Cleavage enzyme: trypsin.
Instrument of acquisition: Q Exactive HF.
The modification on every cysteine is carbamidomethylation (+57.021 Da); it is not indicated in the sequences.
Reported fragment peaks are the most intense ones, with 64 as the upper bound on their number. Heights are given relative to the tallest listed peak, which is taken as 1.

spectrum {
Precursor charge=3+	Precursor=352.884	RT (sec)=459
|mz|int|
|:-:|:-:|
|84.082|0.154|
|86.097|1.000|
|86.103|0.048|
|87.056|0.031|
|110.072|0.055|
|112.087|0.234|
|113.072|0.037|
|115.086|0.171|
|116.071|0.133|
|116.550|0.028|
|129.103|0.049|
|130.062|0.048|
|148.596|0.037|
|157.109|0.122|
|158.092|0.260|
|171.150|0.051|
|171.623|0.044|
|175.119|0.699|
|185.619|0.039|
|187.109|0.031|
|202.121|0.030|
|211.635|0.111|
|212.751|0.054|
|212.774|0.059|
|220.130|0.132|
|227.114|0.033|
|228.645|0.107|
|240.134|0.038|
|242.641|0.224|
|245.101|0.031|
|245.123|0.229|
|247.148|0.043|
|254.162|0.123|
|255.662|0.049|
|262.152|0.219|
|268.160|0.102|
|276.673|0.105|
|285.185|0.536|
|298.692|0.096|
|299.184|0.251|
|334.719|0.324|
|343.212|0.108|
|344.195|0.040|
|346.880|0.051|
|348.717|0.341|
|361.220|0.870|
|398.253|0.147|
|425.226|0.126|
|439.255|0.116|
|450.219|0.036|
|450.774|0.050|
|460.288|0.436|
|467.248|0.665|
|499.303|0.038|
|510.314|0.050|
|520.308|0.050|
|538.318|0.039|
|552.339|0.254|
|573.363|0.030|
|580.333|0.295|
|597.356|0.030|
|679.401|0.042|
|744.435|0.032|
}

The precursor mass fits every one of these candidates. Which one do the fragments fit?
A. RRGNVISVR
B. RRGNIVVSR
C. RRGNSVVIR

Best fit: B
Count of matched b and y ions: 9 for A, 14 for B and 7 for C.

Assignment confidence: 99%
Annotation: y1 +R (175.119) | y2 +S (262.152) | y3 +V (361.220) | y4 +V (460.288) | y5 +I (573.363) | y7 +GN (744.435) | y8^2 +R (450.774) | b2^2 +RR (157.109) | b3^2 +G (185.619) | b4^2 +N (242.641) | b5 +I (597.356) | b5^2 (299.184) | b6^2 +V (348.717) | b7^2 +V (398.253) | y1-NH3 (158.092) | y2-NH3 (245.123) | y3-H2O (343.212) | y3-NH3 (344.195) | b2-NH3^2 (148.596) | b4-NH3 (467.248) | b5-NH3 (580.333) | b6-NH3 (679.401) | p-H2O^3 (346.880) | int(VS) (187.109) | immonium L/I (86.097) | immonium N (87.056) | immonium R-NH3 (112.087)